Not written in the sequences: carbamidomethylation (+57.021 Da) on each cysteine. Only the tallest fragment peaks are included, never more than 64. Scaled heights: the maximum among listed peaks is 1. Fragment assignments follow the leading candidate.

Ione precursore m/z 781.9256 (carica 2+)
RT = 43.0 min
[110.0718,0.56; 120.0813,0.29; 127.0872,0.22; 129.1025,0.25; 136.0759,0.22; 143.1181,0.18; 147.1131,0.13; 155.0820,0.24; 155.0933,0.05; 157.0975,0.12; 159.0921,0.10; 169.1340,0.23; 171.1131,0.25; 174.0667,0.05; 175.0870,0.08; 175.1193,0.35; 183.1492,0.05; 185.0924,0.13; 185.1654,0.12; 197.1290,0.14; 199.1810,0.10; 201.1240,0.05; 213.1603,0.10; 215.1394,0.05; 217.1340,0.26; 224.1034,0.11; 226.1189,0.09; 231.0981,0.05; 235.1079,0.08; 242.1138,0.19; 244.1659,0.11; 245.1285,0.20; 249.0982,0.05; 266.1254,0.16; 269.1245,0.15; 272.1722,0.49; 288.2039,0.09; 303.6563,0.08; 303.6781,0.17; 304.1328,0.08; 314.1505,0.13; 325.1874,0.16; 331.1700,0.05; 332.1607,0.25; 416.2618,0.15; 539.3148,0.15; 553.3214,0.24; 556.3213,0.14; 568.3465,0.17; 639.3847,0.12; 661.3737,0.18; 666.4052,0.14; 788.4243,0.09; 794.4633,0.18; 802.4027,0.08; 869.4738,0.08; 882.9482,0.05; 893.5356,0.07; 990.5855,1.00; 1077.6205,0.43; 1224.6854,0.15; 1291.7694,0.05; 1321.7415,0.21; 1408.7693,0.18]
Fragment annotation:
175.1193  y1 +R
288.2039  y2 +L
416.2618  y3 +Q
553.3214  y4 +H
666.4052  y5 +L
794.4633  y6 +Q
893.5356  y7 +V
990.5855  y8 +P
1077.6205  y9 +S
539.3148  y9++
1224.6854  y10 +F
1321.7415  y11 +P
661.3737  y11++
1408.7693  y12 +S
155.0820  b2 +GP
242.1138  b3 +S
224.1034  b3-H2O
127.0872  a2
157.0975  internal-PS-CO
169.1340  internal-PV-CO
185.0924  internal-PS
197.1290  internal-PV
217.1340  internal-PF-CO
235.1079  internal-FS
245.1285  internal-PF
266.1254  internal-HQ
314.1505  internal-SPF-H2O
325.1874  internal-PVQ
332.1607  internal-SPF
110.0718  immonium H
120.0813  immonium F
Likeliest peptide: GPSPFSPVQLHQLR
Certainty: 0.99
Next best: nothing close
Chemical formula: C71H111N21O19
Precursor mass error: +0.1 ppm
Explained intensity: 64%
Bonds covered: 12 of 13
Species: Homo sapiens
Measured neutral mass: 1561.837 Da
Order not fixed by the main ion series: G1-P2

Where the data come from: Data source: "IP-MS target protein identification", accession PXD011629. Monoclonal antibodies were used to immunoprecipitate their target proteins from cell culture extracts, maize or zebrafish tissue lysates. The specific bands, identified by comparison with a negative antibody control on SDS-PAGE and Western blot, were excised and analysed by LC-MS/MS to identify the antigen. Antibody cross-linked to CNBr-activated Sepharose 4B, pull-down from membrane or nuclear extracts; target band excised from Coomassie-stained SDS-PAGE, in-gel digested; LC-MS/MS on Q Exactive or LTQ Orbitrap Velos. The sample: material: SDS-PAGE gel band of immunoprecipitate; treatment: immunoprecipitation with monoclonal antibody; extract: antibody pull-down, in-gel digest. Protease used: trypsin. Fragmentation | HCD.